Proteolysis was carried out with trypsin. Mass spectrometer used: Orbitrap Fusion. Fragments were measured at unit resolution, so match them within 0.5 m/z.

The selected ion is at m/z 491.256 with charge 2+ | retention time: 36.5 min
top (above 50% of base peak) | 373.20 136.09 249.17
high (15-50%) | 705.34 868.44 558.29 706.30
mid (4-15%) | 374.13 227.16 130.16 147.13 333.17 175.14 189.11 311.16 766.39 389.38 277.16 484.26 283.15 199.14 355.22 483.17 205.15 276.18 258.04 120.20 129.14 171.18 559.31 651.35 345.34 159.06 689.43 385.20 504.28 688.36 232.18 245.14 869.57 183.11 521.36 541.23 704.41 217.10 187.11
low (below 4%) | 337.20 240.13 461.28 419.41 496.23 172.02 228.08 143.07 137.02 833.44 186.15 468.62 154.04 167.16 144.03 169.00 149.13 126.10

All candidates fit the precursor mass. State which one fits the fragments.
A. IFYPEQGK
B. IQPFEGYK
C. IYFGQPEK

IYFGQPEK, labeled C. Matched b and y ions per candidate: 5 for A, 3 for B and 7 for C.

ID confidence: 99%
Peak labels: 373.20 [y3] | 136.09 [imm(Y)] | 249.17 [a2] | 705.34 [y6] | 868.44 [y7] | 558.29 [y5] | 374.13 [y3 M+1] | 130.16 [y1-NH3] | 147.13 [y1] | 277.16 [b2] | 484.26 [y4-NH3] | 355.22 [y3-H2O] | 276.18 [y2] | 120.20 [imm(F)] | 129.14 [y1-H2O] | 559.31 [y5 M+1] | 689.43 [b6-NH3] | 869.57 [y7 M+1] | 541.23 [y5-NH3]